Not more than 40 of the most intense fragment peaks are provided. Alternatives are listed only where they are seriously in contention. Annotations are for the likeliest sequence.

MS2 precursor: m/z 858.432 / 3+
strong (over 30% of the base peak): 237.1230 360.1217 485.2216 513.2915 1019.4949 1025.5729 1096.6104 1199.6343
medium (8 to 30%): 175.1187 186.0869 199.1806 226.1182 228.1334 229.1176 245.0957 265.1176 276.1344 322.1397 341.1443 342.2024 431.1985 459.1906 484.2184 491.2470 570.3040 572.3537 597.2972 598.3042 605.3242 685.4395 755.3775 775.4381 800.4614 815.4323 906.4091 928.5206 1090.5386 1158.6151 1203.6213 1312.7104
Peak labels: 175.1187 y1 +R, 572.3537 y5, 685.4395 y6 +L, 800.4614 y7 +D, 928.5206 y8 +Q, 1025.5729 y9 +P, 513.2915 y9^2, 1096.6104 y10 +A, 265.1176 b2 +TY, 322.1397 b3 +G, 906.4091 b8, 1019.4949 b9 +I, 237.1230 a2, 226.1182 internal PQ, 228.1334 internal IN, 229.1176 internal DL, 245.0957 internal PM(+15.99), 341.1443 internal PQD, 360.1217 internal PM(+15.99)D, 459.1906 internal PM(+15.99)DV
Proposed peptide: TYGINGHYIPM(+15.99)DVAPQDLAQVVR (confidence 0.99)
Formula: C114H177N31O35S
Theoretical neutral mass: 2572.2744 Da
Cleavages seen: 11 of 22
Protein: Shikimate dehydrogenase (NADP(+)) (aroE, Q5LLN1)
Residues: 31-53
Organism: Ruegeria pomeroyi
Precursor neutral mass: 2572.274 Da
Order not fixed by the main ion series: T1-Y2, I4-Y8, P10-V13, A19-V22

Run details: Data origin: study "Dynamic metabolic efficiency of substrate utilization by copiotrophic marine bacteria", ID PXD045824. The study covers Alteromonas macleodii and Ruegeria pomeroyi DSS-3. Experimental condition: strain: DSS-3; material: cells; medium: glucose + acetate. The enzyme used for digestion was trypsin. For these measurements the instrument was Orbitrap Fusion.